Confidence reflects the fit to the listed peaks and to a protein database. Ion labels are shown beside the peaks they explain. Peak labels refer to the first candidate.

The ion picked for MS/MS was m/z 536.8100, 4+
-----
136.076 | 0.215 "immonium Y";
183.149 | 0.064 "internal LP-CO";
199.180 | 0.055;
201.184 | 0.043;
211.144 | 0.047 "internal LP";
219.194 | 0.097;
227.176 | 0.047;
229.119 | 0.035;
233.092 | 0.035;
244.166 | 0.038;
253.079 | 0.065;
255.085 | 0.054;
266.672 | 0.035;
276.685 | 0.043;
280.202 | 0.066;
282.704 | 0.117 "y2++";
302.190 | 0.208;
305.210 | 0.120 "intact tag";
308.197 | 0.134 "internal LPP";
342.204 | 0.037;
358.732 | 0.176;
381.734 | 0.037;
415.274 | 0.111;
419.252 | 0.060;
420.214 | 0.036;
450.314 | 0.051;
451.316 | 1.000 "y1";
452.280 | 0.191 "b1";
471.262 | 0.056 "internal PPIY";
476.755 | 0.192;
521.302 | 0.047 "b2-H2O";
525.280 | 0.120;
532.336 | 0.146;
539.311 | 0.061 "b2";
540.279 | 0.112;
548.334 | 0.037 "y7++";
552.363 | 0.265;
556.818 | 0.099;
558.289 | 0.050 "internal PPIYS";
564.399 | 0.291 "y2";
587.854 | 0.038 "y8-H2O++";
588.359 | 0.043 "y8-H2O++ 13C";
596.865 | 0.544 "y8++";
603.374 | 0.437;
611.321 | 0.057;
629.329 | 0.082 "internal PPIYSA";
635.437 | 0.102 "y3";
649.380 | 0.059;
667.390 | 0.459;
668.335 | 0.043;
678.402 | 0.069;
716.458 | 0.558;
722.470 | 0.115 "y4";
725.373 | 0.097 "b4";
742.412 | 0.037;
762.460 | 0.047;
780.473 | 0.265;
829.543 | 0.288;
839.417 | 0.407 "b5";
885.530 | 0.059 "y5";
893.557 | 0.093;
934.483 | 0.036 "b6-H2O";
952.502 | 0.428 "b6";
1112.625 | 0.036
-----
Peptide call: (itraq8)-FSEGNLPPIYSAIK(itraq8), firm
Modifications: an iTRAQ 8-plex tag on the N-terminus and an iTRAQ 8-plex tag on K14
Formula: C86[13C]14H158N22[15N]2O27
Mass error: -1.4 ppm
Matched intensity: 48%
Backbone bonds with an ion: 11 of 13
Organism: Phaeodactylum tricornutum
Observed mass: 2143.211 Da

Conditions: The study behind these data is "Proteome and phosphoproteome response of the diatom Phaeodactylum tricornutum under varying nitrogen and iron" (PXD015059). Material from Phaeodactylum tricornutum was analysed. The protease used was trypsin. The instrument was LTQ Orbitrap Velos.